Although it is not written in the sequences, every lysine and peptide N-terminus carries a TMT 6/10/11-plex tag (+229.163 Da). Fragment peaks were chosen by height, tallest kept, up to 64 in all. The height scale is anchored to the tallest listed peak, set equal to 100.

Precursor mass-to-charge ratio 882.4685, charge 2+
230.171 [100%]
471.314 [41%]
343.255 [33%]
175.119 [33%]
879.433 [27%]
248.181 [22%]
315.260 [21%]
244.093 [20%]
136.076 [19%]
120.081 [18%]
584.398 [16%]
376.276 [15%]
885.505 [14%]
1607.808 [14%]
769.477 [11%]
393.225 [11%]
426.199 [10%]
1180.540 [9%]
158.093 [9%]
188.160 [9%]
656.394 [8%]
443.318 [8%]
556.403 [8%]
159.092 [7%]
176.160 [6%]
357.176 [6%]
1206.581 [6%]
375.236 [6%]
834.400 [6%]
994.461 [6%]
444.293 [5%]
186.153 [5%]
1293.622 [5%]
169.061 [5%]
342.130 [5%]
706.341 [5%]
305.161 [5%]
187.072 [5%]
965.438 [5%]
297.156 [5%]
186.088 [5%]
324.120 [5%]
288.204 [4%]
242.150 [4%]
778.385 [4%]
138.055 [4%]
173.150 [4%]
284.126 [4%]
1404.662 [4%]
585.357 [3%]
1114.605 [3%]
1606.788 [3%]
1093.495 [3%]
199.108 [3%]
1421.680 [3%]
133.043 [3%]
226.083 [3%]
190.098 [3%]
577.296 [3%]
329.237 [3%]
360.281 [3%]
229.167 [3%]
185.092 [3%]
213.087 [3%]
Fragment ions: 175.119 y1, 393.225 y3, 778.385 y7, 879.433 y8, 994.461 y9, 1180.540 y10, 1293.622 y11, 1421.680 y12, 343.255 b1, 471.314 b2, 584.398 b3, 885.505 b5, 1114.605 b8, 158.093 y1-17, 305.161 y2-17, 1404.662 y12-17, 315.260 a1, 443.318 a2, 556.403 a3, 186.088 GQ internal, 242.150 QI internal, 120.081 Imm-F, 159.092 Imm-W, 230.171 cleaved tag
Peptide call: LQIWDTAGQEAFR (prob. 0.99)
Modified residues: only the fixed ones
Elemental formula: C77[13C]4H123N20[15N]O23
Monoisotopic mass: 1762.9205 Da
Precursor error: +1.1 ppm
Bonds covered: 9 of 12
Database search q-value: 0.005
Measured neutral mass: 1762.922 Da
Residues whose order the peaks leave open: A7-G8, Q9-E10, A11-F12

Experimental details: Recorded for this sample: organism: Eulimnogammarus verrucosus; material: whole body; mixed conditions: heat shock (24.6 °C, 24 h), control 6 °C before and after exposition, pooled reference. The digest was prepared with trypsin. MS/MS acquired on Q Exactive. The software merged each recognised isotope cluster into one peak at charge 1.